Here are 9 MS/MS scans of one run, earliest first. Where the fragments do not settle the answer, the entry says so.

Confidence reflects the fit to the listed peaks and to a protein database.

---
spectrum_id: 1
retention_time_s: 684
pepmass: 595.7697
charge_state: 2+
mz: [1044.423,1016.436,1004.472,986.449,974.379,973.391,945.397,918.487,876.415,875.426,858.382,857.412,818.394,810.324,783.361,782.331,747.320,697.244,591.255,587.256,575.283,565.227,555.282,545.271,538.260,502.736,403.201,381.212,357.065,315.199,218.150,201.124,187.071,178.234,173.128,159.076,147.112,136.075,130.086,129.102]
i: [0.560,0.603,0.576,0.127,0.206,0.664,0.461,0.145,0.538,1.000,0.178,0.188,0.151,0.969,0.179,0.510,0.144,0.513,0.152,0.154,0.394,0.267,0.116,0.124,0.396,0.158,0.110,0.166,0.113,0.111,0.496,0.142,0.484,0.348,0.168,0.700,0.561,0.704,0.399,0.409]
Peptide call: unidentified

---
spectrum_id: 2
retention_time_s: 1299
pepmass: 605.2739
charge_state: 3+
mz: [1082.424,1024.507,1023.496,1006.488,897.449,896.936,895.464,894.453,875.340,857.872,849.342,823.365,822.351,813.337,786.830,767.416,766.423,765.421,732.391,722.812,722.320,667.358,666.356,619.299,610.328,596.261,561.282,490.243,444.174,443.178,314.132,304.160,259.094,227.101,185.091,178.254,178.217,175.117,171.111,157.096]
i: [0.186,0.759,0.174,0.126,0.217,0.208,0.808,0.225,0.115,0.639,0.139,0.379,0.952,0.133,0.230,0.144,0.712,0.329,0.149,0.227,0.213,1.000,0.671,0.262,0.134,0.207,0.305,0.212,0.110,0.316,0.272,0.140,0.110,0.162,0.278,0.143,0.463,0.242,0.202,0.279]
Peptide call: VAAETDDGTAELSVEER, carrying a sodium ion in place of a proton (+21.982 Da) at an undetermined site, probability 0.90
Peak identities: 822.351 y15++, 857.872 y16++, 619.299 y5, 175.117 y1, 786.830 y14++, 722.320 y13++, 171.111 b2, 1082.424 b11, 732.391 y6, 304.160 y2, 813.337 y15-H2O++

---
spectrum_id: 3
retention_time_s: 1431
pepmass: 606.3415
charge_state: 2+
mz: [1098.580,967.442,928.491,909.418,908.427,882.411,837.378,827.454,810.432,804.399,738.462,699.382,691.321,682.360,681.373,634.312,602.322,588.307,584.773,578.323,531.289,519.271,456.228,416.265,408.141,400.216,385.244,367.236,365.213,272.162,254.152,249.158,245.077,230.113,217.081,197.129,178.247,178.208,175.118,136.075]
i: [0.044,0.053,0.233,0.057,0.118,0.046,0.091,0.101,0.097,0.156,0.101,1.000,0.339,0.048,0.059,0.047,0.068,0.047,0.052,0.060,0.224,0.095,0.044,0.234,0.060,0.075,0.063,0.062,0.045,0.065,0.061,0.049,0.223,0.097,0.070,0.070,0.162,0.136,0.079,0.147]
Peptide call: LGITQPAN[Deamidated]GIAR, probability 0.98
Peak identities: 699.382 y7, 416.265 y4, 928.491 y9, 531.289 y5, 230.113 TQ internal, 175.118 y1, 400.216 GITQ internal, 602.322 y6, 272.162 GIT internal, 385.244 b4, 367.236 b4-H2O, 254.152 GIT-H2O internal, 682.360 y7-NH3, 1098.580 y11, 456.228 y9-NH3++

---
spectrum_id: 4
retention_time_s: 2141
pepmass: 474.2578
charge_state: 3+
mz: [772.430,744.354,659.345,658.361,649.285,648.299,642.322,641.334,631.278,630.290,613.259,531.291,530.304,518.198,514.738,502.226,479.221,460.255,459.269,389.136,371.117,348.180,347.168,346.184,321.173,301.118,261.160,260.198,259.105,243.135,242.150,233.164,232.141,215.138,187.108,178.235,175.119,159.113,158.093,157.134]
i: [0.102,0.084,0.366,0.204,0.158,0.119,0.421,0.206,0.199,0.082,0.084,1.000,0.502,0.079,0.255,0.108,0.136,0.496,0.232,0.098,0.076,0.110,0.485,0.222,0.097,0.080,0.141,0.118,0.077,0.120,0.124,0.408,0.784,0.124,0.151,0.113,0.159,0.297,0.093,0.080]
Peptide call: FLSNGELQAIN[Deamidated]GR isolated at M+1, probability 0.90
Peak identities: 531.291 y5, 232.141 y2, 460.255 y4, 347.168 y3, 642.322 y6-NH3, 233.164 a2, 659.345 y6, 631.278 b6-NH3, 175.119 y1, 261.160 b2, 215.138 EL-CO internal, 242.150 LQ internal, 243.135 EL internal, 648.299 b6, 502.226 b5-NH3, 772.430 y7, 158.093 y1-NH3, 744.354 b7-NH3, 630.290 b6-H2O, 259.105 SNG internal

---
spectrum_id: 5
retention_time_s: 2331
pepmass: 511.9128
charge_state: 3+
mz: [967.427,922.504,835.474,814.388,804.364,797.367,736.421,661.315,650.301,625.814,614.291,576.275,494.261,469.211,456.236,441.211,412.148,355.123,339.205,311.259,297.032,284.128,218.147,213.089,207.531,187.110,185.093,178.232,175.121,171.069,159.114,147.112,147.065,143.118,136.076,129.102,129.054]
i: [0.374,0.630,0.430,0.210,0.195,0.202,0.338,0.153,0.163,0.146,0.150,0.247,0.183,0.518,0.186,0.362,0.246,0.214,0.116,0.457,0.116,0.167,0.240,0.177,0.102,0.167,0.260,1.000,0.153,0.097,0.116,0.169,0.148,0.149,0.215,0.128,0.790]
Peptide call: DPAVAIYSFQSDAK and a sodium ion in place of a proton (+21.982 Da), position not fixed by the fragments, probability 0.90
Peak identities: 967.427 y8, 185.093 a2, 576.275 y10++, 218.147 y2, 136.076 imm. Y, 804.364 y7, 213.089 b2, 147.112 y1, 284.128 b3, 661.315 y12++, 625.814 y11++, 129.102 y1-H2O, 339.205 PAVA internal

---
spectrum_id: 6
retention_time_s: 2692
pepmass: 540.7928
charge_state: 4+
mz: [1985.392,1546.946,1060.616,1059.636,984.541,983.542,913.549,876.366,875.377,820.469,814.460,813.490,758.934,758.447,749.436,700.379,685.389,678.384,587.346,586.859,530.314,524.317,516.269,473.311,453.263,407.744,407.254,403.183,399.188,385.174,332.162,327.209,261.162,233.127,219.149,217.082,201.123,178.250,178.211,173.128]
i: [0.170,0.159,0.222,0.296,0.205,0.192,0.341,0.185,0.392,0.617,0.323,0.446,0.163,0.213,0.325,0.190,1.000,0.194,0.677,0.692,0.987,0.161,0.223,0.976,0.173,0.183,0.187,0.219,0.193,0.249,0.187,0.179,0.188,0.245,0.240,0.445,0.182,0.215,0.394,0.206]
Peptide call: SELALEDDLIFVKPDPTKK isolated at M+2, probability 0.90
Peak identities: 685.389 y6, 530.314 y9++, 473.311 y4, 586.859 y10++, 813.490 y7, 217.082 b2, 749.436 y13-H2O++, 1059.636 y9, 407.254 y7++

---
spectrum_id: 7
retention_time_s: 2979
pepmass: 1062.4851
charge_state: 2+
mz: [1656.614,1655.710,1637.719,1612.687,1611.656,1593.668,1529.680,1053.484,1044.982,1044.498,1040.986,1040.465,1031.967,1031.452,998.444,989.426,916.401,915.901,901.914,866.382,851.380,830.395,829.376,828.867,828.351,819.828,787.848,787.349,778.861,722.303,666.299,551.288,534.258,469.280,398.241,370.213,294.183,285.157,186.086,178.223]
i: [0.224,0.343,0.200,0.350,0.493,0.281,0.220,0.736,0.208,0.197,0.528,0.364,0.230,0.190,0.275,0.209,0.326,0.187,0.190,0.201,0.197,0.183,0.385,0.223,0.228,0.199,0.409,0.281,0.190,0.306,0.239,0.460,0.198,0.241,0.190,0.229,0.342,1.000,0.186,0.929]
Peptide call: VGQLAPDFSATAVYDQEFK with a potassium ion in place of a proton (+37.956 Da); the site is not settled, probability 0.40
Peak identities: 285.157 b3, 1053.484 p-H2O++, 551.288 y4, 829.376 y6, 1655.710 y14, 294.183 y2, 469.280 b5, 666.299 y5, 828.351 y14++, 866.382 b8, 1637.719 y14-H2O, 819.828 y14-NH3++, 534.258 y4-NH3, 398.241 b4

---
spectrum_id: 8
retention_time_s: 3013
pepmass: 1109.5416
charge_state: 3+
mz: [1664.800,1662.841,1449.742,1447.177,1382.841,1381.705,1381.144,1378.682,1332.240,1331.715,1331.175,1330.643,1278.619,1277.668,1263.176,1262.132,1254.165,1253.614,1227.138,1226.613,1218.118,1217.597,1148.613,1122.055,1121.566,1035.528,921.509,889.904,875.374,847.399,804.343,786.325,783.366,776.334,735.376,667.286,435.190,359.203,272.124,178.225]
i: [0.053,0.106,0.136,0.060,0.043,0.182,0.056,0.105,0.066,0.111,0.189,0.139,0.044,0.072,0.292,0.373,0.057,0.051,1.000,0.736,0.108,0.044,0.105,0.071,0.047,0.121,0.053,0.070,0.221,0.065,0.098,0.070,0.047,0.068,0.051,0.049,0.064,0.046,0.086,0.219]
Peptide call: unidentified

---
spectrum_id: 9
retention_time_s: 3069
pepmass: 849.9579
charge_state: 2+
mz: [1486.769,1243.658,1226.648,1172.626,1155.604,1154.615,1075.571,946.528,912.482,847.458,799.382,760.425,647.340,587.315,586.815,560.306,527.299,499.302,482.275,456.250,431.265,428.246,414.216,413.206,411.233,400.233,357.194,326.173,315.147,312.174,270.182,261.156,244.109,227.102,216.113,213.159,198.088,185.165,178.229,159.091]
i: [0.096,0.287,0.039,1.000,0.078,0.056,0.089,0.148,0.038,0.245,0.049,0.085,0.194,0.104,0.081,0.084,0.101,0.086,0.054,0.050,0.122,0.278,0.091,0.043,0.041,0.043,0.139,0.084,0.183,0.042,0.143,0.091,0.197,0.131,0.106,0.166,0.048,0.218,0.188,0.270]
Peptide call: no peptide assigned

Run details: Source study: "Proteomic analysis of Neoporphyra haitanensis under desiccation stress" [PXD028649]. Sample origin: Pyropia haitanensis. Sample details: material: thalli; treatment: desiccation to 5% relative water content. Enzyme: trypsin. How were the spectra acquired? On Orbitrap Fusion Lumos, using HCD.